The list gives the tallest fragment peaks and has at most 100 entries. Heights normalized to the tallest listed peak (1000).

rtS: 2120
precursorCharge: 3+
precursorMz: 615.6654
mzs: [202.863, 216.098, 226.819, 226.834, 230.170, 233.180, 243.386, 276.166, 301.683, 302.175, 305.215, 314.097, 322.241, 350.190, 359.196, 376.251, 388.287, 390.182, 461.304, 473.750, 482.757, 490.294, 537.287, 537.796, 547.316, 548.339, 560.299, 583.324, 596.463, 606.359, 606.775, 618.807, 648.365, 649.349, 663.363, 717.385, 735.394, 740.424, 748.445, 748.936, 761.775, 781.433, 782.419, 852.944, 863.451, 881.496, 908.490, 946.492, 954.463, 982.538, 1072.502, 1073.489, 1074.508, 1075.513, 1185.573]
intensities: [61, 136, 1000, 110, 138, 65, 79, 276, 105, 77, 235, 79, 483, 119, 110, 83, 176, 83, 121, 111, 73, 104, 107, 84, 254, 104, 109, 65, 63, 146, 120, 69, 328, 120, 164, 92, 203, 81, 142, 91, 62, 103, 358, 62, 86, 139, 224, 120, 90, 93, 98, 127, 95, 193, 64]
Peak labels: 782.42 = y4+ | 881.50 = y5+ +V | 982.54 = y6+ +T | 376.25 = b1+ +[TMTpro]-A | 490.29 = b2+ +N | 547.32 = b3+ +G | 648.37 = b4+ +T | 735.39 = b5+ +S | 863.45 = b6+ +Q | 748.45 = b9++ +TVK[TMTpro] | 717.39 = b5-H2O+ | 946.49 = b7-H2O+ | 663.36 = int K[TMTpro]DN[Deamidated] | 305.22 = whole tag
Proposed sequence: [TMTpro]-ANGTSQTVK[TMTpro]DN[Deamidated]T (85%)
PTMs: a TMTpro tag on the N-terminus, a TMTpro tag on K9 and deamidation on N11 | Calculated mass: 1843.9773 Da | Explained intensity: 30% | Cleavages seen: 9 of 11 | Residues the ladder does not order: D10-T12

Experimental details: Proteins were proteolysed with trypsin. Measurements were performed with Orbitrap Fusion Lumos as the instrument.